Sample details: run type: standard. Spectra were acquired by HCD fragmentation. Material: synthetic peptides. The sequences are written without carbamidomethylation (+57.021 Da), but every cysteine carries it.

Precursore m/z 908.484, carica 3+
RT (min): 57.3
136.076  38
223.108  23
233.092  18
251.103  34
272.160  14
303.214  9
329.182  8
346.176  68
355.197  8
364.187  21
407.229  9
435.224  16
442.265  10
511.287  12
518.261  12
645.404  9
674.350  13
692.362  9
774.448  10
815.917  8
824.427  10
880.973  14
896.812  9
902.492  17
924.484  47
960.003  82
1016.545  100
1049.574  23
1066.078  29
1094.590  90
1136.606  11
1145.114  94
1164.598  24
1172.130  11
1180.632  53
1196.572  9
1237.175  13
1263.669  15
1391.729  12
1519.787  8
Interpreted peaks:
303.214: y2 +RK
645.404: y5 +TQL
774.448: y6 +E
1049.574: y8 +FQ
1164.598: y9 +D
1263.669: y10 +V
1391.729: y11 +Q
1519.787: y12 +Q
824.427: y13 2+ +Q
880.973: y14 2+ +L
924.484: y15 2+ +S
960.003: y16 2+ +A
1016.545: y17 2+ +I
1066.078: y18 2+ +V
1094.590: y19 2+ +G
1145.114: y20 2+ +T
1180.632: y21 2+ +A
1237.175: y22 2+ +L
251.103: b2 +YS
364.187: b3 +L
435.224: b4 +A
692.362: b7 +TGV
815.917: y13-NH3 2+
1136.606: y20-NH3 2+
1172.130: y21-NH3 2+
233.092: b2-H2O
346.176: b3-H2O
518.261: b5-H2O
674.350: b7-H2O
223.108: a2
407.229: a4
272.160: internal SLA
329.182: internal SLQ
136.076: Imm-Y
Call: YSLATGVIASLQQQVDFQETQLRK
Match confidence: high, 99%
Next best: nothing close
Modifications: none
Calculated monoisotopic mass: 2722.4290 Da
Measured neutral mass: 2722.430 Da
Stretches of unproven order: Y1-S2, F17-Q18, T20-L22, R23-K24